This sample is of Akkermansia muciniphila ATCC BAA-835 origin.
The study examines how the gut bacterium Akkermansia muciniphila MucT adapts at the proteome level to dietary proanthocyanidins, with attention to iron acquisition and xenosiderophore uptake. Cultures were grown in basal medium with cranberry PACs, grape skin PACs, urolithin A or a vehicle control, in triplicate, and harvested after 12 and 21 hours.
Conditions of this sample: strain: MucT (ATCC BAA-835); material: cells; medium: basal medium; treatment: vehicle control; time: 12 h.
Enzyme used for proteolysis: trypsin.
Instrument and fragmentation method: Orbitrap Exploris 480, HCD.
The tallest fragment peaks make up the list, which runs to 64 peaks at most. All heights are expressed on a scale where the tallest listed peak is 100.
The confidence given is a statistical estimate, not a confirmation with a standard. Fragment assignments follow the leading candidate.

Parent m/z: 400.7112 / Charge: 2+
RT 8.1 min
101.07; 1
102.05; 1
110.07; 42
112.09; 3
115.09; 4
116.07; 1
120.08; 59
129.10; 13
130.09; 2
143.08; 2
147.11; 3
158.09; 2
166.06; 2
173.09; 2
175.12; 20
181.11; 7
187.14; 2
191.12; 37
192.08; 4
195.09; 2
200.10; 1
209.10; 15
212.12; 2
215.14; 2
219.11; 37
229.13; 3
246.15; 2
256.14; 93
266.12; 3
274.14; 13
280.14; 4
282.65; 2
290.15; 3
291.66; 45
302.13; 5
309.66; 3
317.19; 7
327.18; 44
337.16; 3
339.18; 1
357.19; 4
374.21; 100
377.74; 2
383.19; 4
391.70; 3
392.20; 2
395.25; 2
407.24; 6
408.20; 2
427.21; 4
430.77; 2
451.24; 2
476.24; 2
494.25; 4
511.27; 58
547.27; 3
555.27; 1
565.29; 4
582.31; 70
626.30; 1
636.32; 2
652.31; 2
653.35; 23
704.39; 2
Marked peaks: 175.12 y1, 246.15 y2, 374.21 y3, 427.21 b4, 555.27 b5, 626.30 b6, 158.09 y1-NH3, 229.13 y2-NH3, 357.19 y3-NH3, 391.70 precursor-H2O++, 392.20 precursor-NH3++, 101.07 imm. Q, 112.09 imm. R-NH3
Peptide candidates:
  [Gln->pyro-Glu]-QAMLQAR (confidence 0.55)
  anything else (confidence 0.45)
Measured neutral mass: 799.408 Da